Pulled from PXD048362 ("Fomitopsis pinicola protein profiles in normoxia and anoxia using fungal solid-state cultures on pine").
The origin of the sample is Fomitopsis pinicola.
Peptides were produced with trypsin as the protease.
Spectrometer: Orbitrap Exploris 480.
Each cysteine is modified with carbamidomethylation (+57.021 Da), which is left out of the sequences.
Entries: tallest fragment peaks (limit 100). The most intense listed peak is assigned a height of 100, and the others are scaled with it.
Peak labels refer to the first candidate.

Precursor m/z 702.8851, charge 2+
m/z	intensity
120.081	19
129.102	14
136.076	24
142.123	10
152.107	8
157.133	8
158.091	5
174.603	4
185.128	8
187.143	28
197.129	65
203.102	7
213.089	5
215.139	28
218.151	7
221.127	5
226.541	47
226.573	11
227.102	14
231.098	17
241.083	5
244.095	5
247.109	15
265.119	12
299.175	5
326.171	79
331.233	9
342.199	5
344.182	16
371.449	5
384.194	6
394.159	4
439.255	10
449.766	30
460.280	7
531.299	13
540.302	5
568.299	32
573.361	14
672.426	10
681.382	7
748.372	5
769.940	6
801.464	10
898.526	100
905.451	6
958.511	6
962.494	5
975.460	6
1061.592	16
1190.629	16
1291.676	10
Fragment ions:
129.102: y_1-H2O
136.076: immonium Y
157.133: int. IA-CO
185.128: int. IA
187.143: a_2
197.129: b_2-H2O
203.102: int. TE-CO
213.089: int. TE-H2O
215.139: b_2
218.151: y_2
227.102: int. PE
231.098: int. TE
326.171: b_3-H2O
331.233: y_3
344.182: b_3
394.159: int. TEY
439.255: int. PEVL
449.766: y_8 2+
460.280: y_4
531.299: y_9 2+
568.299: int. PEVLE
573.361: y_5
672.426: y_6
681.382: int. PEVLEI
801.464: y_7
898.526: y_8
1061.592: y_9
1190.629: y_10
1291.676: y_11
Suggested sequence: LTEYPEVLEIAK (confidence 99%)
Modified residues: none
Elemental formula: C65H105N13O21
Monoisotopic mass: 1403.7548 Da
Share of listed intensity explained: 75%
Backbone bonds with an ion: 10 of 11
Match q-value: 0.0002
From protein: NADP-dependent oxidoreductase domain-containing protein (FOMPIDRAFT_1022858, S8EC24)
Position in protein: 229-240
Measured neutral mass: 1403.756 Da
Residues the ladder does not order: A11-K12